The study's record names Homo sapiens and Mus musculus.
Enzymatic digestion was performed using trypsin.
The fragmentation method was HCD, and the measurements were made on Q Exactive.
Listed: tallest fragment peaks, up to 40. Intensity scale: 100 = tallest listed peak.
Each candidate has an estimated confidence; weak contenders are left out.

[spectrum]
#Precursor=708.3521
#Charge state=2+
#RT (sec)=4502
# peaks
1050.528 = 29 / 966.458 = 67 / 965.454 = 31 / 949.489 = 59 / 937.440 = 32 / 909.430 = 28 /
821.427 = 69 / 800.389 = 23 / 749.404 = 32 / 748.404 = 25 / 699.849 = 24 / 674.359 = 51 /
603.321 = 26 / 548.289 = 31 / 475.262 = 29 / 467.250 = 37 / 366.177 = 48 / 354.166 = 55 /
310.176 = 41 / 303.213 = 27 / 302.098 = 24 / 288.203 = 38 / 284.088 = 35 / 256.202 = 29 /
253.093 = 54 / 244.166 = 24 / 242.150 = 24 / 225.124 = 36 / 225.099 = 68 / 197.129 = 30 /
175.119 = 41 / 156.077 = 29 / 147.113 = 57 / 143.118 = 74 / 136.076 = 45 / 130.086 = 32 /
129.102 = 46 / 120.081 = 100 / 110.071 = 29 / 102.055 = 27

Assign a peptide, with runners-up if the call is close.
N[Deamidated]HLLHVFDEYK
Confidence in the match: 95%
Other possibilities: none

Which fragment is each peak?
120.081 imm F; 225.099 a2+; 147.113 y1+; 253.093 b2+; 366.177 b3+; 129.102 y1-H2O+; 136.076 imm Y; 310.176 y2+; 130.086 y1-NH3+; 937.440 y7+; 110.071 imm H; 1050.528 y8+; 102.055 imm E; 800.389 y6+

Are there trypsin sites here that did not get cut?
Zero.

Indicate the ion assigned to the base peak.
Identity of m/z 120.081: imm F - the immonium ion of phenylalanine.